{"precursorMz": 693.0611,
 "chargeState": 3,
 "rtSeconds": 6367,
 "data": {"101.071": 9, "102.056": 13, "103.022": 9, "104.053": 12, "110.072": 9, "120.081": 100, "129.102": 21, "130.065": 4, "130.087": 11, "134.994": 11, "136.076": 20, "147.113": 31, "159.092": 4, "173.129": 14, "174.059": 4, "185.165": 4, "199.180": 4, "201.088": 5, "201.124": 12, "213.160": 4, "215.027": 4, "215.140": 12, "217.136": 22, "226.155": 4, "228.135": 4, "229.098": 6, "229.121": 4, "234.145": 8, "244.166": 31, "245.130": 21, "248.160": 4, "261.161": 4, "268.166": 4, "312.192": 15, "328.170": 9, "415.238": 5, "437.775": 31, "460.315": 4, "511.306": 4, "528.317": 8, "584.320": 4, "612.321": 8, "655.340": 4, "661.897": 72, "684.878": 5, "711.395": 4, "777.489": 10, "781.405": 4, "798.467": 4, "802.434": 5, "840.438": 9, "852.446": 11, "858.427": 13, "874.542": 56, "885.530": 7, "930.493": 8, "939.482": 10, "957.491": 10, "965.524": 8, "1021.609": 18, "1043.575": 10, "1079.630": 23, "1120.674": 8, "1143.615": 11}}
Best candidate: MLTPMVAGGVVFPGLFLLSK
Probability: 90%
Competing matches: none in contention
Modified residues: none; Calculated mass: 2076.1516 Da; Share of listed intensity explained: 58%; Protein match: Ceramide synthase (Tlcd3b, Q7TNV1); Residues: 1-20; Taxon: Mus musculus; Residues the ladder does not order: M1-L2, T3-G9, G14-F16
Labelled peaks: 104.053 = imm. M, 120.081 = imm. F, 129.102 = y1-H2O, 130.087 = y1-NH3, 147.113 = y1, 173.129 = int. LS-CO, 201.124 = int. LS, 215.140 = int. LT, 217.136 = a2, 228.135 = int. VAG, 234.145 = y2, 245.130 = b2, 261.161 = int. LF, 268.166 = int. PGL, 312.192 = int. LTP, 328.170 = b3-H2O, 415.238 = int. FPGL, 437.775 = y8^2, 460.315 = y4, 511.306 = y9^2, 528.317 = int. PGLFL, 777.489 = y7, 858.427 = b9, 874.542 = y8, 939.482 = b10-H2O, 957.491 = b10, 1021.609 = y9, 1120.674 = y10

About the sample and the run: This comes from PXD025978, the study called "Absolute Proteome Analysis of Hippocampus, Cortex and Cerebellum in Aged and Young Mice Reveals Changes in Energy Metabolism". The sample was obtained from Mus musculus. Peptides were generated by digestion with trypsin. Fragmentation was carried out by HCD, with Q Exactive HF as the instrument.